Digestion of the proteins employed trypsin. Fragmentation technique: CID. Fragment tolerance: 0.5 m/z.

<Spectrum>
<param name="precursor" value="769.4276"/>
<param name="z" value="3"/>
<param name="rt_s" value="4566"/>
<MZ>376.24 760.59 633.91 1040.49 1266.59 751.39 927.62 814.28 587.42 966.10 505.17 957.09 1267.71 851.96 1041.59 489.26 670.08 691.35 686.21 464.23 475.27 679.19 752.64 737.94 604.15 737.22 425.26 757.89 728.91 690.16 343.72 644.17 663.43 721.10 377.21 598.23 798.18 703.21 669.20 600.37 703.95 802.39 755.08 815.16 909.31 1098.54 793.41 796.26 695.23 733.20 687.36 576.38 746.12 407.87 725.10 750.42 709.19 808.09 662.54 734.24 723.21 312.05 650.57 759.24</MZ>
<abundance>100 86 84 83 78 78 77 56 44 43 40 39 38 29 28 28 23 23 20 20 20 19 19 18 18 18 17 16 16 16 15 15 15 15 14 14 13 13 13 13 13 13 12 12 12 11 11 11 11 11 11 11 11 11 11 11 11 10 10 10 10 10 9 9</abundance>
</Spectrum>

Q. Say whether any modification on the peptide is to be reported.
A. Yes, modified as follows: a TMT 6/10/11-plex tag on the N-terminus.

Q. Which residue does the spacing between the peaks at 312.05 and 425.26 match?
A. Gap of 113.21 observed, consistent with residue mass 113.08 for leucine or isoleucine (L/I).

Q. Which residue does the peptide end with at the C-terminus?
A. Residue: arginine (R).

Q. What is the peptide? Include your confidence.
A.
1. [TMT6plex]-EVEVQLLPELEEMILHR, 0.99

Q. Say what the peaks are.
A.
312.05  y2
425.26  y3
464.23  y7++ or b6++
587.42  b3
633.91  y10++ or b9++
669.20  y5
686.21  b4
687.36  b4 iso1
690.16  y11++ or b10++
755.08  b11++
798.18  y6
814.28  b5
815.16  b5 iso1
909.31  y7-H2O or b6-H2O
927.62  b6 or y7
1040.49  y8 or b7
1266.59  y10 or b9